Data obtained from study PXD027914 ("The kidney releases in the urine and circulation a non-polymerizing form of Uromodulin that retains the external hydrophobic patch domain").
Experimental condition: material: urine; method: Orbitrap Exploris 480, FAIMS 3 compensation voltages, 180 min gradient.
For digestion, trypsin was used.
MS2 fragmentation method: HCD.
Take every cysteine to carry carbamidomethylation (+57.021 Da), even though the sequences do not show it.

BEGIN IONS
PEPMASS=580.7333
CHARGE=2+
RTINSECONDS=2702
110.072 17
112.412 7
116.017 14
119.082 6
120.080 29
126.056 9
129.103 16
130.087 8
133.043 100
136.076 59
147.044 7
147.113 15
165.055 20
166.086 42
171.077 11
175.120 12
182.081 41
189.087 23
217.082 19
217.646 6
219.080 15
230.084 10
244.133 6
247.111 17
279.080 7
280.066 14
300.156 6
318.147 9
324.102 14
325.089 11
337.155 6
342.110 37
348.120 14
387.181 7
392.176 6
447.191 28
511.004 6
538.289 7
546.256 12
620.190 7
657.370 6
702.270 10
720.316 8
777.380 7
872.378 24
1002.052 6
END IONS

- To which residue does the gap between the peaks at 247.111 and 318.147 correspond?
  The observed gap, 71.036, agrees with the residue mass of alanine (A), 71.037.

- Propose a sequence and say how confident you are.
  VM(+15.99)AEVDGTCY
How sure: confident, 99%

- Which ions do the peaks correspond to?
  - imm. C(cam), 133.043
- imm. Y, 136.076
- y1, 182.081
- b2, 247.111
- int. AEV, 300.156
- b3, 318.147
- y2-18, 324.102
- y2, 342.110
- int. M(+15.99)AE, 348.120
- b4, 447.191
- b5, 546.256

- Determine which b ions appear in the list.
  b2, b3, b4 and b5.

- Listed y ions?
  y1 and y2.

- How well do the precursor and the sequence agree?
  Error in ppm: -0.4 (calculated m/z 580.7336).